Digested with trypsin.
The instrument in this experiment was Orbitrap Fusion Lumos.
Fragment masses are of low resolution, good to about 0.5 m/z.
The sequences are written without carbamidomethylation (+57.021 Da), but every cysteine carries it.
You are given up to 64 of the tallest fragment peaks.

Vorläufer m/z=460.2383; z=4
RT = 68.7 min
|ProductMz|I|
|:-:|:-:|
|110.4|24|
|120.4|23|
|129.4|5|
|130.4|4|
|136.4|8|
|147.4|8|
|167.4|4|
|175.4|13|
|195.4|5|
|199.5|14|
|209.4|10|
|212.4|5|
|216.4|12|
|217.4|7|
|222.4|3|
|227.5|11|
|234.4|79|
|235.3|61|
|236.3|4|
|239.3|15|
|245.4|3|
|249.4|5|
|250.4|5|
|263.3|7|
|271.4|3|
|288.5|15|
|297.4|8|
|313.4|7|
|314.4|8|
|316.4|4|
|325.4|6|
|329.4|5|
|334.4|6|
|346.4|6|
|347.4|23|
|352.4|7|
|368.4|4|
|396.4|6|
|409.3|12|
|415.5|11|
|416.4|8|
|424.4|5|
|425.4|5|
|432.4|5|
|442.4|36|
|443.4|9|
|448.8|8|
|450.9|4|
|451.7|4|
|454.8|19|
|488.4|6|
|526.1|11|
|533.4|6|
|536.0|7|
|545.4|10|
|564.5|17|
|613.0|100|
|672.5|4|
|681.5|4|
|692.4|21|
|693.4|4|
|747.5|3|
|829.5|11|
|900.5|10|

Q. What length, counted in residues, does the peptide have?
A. 16 residues in total.

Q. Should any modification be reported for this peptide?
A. No, none.

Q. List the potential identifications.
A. DFLTHPGGIAHFEQLR - 0.99

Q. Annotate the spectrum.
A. y4+ at 545.4, y5+ at 692.4, y6+ at 829.5, y6++ at 415.5, y7+ at 900.5, y9++ at 536.0, y10++ at 564.5, y11++ at 613.0, y11+++ at 409.3, y12++ at 681.5, y12+++ at 454.8, y14+++ at 526.1, b2+ at 263.3, b4++ at 239.3

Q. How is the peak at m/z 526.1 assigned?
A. Peak at m/z 526.1, assigned y14+++: the last 14 residues (LTHPGGIAHFEQLR), charge 3+.

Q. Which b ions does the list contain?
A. b2 and b4.

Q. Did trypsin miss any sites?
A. None were missed.